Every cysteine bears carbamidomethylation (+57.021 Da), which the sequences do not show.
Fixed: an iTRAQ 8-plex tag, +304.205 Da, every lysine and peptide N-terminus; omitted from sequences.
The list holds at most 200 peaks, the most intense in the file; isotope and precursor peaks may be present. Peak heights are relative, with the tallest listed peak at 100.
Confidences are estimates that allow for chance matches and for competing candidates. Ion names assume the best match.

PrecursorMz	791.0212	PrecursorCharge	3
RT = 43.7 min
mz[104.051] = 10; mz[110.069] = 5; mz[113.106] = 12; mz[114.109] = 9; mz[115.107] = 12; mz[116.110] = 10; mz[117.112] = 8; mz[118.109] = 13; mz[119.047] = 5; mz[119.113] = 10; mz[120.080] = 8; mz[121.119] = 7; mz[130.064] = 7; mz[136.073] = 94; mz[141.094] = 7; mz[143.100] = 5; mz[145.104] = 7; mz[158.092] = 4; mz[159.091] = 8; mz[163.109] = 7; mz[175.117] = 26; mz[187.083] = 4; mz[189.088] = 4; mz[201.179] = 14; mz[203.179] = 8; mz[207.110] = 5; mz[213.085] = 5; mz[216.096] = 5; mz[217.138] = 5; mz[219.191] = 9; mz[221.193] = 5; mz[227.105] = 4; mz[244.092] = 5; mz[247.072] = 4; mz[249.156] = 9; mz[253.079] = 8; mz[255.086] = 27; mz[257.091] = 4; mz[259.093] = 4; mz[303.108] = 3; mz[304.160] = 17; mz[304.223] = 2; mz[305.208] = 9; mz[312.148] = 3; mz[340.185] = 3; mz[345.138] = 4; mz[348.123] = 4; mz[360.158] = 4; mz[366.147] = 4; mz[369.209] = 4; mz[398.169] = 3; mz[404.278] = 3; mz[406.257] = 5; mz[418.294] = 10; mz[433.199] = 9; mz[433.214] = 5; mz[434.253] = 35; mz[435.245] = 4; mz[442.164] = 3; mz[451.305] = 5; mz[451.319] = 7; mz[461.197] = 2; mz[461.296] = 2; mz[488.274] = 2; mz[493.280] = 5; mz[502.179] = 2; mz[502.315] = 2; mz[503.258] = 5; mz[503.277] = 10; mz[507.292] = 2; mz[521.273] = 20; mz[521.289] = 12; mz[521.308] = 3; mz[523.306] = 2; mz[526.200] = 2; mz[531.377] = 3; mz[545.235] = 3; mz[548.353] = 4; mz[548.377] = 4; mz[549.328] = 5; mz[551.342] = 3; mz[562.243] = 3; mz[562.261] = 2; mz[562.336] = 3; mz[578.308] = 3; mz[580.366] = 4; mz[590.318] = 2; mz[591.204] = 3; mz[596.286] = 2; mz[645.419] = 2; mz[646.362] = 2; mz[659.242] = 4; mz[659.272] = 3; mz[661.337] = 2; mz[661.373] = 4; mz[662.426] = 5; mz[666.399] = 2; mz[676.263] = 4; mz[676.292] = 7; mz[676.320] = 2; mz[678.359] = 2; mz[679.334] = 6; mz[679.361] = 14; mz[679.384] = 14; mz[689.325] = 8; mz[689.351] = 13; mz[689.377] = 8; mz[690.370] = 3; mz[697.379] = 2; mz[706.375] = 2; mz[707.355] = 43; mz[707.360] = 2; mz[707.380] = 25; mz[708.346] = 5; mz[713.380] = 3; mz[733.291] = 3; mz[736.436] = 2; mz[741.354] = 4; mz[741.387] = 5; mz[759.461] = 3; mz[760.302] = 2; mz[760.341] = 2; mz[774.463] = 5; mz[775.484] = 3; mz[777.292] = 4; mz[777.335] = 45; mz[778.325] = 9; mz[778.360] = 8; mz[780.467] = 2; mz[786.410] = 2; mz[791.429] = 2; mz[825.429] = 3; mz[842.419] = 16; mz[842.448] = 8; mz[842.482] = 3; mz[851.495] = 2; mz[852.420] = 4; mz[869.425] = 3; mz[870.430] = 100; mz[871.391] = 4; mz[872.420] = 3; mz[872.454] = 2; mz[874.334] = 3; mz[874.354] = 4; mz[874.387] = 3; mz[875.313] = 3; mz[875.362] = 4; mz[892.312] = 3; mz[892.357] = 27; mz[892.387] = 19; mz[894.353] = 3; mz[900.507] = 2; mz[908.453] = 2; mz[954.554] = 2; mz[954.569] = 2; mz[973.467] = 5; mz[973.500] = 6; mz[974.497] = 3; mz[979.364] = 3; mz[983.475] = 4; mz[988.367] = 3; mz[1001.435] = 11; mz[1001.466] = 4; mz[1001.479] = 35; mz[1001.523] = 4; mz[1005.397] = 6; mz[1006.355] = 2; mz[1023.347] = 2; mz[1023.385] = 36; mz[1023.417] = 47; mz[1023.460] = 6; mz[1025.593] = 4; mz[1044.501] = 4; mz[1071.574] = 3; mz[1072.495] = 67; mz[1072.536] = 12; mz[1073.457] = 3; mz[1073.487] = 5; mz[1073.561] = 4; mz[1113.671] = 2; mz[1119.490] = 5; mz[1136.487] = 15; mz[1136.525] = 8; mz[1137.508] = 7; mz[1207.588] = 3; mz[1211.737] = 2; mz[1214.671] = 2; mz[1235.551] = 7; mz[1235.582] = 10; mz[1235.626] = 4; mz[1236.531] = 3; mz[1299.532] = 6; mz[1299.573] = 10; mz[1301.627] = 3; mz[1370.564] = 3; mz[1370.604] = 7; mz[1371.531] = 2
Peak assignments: y1 +R at 175.117, y2 +E at 304.160, y3 +E at 433.199, y4 +E at 562.243, y5 +N at 676.292, y6 +T at 777.335, y7 +D at 892.357, y8 +M at 1023.417, y9 +I at 1136.487, y10 +Y at 1299.532, y11 +A at 1370.604, b1 +E at 434.253, b2 +S at 521.289, b3 +W at 707.355, b4 +Y at 870.430, b5 +M at 1001.466, b6 +A at 1072.495, b7 +Y at 1235.582, y1-NH3 at 158.092, y5-NH3 at 659.272, y6-NH3 at 760.302, y7-H2O at 874.354, y8-H2O at 1005.397, y8-NH3 at 1006.355, b2-H2O at 503.277, b3-H2O at 689.351, b4-H2O at 852.420, b5-H2O at 983.475, a1 at 406.257, a3 at 679.361, a5 at 973.467, TN internal at 216.096, NE internal at 244.092, MD internal at 247.072, EE internal at 259.093, TNE internal at 345.138, MDT internal at 348.123, IMD internal at 360.158, YMA internal at 366.147, NEEE internal at 502.179, imm M at 104.051, imm Y at 136.073, imm W at 159.091, reporter ion at 113.106, reporter ion at 114.109, reporter ion at 115.107, reporter ion at 116.110, reporter ion at 117.112, reporter ion at 118.109, reporter ion at 119.113, reporter ion at 121.119, y7-H2O isotope at 875.362
Best match: ESWYMAYIMDTNEEER, probability 0.99
Elemental formula: C96[13C]7H151N24[15N]O35S2; Calculated monoisotopic mass: 2370.0451 Da; Precursor mass error: -1.4 ppm; Intensity explained: 51%; Cleavages seen: 15 of 15; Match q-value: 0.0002; Neutral mass: 2370.042 Da; Residues whose order the peaks leave open: none

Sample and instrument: The sample derives from Arachis hypogaea. Experimental condition: run type: fraction series; material: shell; extract: high-pH reversed-phase peptide fraction; itraq channels: mixed treatment conditions. Protease: trypsin. The experiment used TripleTOF 5600 as its mass spectrometer.